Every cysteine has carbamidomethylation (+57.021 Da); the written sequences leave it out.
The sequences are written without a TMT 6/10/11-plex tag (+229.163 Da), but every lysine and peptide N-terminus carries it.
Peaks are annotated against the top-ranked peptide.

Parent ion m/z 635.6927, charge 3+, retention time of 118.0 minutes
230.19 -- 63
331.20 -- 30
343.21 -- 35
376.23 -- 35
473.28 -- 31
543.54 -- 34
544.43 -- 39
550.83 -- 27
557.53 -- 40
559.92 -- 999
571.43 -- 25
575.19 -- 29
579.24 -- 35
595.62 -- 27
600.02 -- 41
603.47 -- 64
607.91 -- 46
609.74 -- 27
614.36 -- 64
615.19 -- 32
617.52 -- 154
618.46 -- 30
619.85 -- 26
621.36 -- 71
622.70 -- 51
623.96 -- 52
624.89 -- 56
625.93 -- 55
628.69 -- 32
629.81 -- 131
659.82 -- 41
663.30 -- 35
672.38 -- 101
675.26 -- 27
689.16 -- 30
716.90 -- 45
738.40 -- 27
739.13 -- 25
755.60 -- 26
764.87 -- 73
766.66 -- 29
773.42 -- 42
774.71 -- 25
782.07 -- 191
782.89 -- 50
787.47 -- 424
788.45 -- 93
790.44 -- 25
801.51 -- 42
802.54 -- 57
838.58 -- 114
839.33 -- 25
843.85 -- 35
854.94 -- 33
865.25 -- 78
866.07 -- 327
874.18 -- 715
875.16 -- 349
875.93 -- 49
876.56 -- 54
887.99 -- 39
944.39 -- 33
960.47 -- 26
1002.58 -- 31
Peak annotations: 790.44 -> y4; 559.92 -> y7^2 +SQI; 617.52 -> y8^2 +D; 738.40 -> y10^2 +LE; 782.07 -> y11^2 +S; 343.21 -> b1 +I; 672.38 -> b4 +SLE; 787.47 -> b5 +D; 874.18 -> b6 +S; 1002.58 -> b7 +Q; 866.07 -> b11^2; 629.81 -> prec-18^3; 788.45 -> b5 iso1; 875.16 -> b6 iso1
Best hit: ISLEDSQIEKER 99%
Modifications: only the fixed ones
Molecular formula: C76[13C]8H143N19[15N]2O28
Calculated monoisotopic mass: 1904.0621 Da
Error: -3.0 ppm
Intensity explained: 63%
Bond coverage: 8 of 11
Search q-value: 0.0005
Organism: Rattus norvegicus

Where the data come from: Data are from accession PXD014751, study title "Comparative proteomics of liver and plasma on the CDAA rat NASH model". The sample was prepared from Rattus norvegicus. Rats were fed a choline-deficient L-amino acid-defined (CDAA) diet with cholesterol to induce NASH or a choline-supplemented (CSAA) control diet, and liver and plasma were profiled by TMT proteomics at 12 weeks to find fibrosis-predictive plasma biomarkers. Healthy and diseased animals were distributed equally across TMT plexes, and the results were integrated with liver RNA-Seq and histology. Digestion: trypsin. Fragmentation: CID; instrument: Orbitrap Fusion Lumos. Fragments were measured at unit resolution, so match them within 0.5 m/z.